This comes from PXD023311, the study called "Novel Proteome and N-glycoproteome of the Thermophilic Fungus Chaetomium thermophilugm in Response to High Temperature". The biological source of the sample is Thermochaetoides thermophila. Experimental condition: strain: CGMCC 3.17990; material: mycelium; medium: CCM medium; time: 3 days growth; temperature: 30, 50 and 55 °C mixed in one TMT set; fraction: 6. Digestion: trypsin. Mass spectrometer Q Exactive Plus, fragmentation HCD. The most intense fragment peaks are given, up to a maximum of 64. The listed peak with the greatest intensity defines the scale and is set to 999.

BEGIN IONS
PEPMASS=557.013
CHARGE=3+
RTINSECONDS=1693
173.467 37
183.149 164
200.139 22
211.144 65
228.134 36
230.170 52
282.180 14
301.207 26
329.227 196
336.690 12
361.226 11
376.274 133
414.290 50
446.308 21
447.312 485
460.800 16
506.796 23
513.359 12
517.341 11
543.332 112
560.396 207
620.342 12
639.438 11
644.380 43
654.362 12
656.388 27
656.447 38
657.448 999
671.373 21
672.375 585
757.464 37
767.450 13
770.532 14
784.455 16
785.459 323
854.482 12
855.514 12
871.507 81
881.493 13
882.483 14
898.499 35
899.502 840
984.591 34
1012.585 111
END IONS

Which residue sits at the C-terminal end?
Lysine, K.

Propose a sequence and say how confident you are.
(tmt)-ALEEINIPIAK(tmt)
Probability correct: 99%

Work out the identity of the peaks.
- 376.274: y1
- 447.312: y2
- 560.396: y3
- 657.448: y4
- 329.227: y4++
- 770.532: y5
- 301.207: b1
- 414.290: b2
- 543.332: b3
- 672.375: b4
- 785.459: b5
- 899.502: b6
- 1012.585: b7
- 639.438: y4-H2O
- 654.362: b4-H2O
- 767.450: b5-H2O
- 881.493: b6-H2O
- 882.483: b6-NH3
- 644.380: a4
- 757.464: a5
- 871.507: a6
- 984.591: a7
- 183.149: internal IP-CO
- 200.139: internal IN-CO
- 211.144: internal IP
- 228.134: internal IN
- 282.180: internal PIA
- 230.170: tag ion

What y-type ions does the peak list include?
y1, y2, y3, y4 and y5.

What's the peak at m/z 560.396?
The m/z 560.396 peak is y3, meaning the last 3 residues (IAK), charge 1+.

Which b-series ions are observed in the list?
b1, b2, b3, b4, b5, b6 and b7.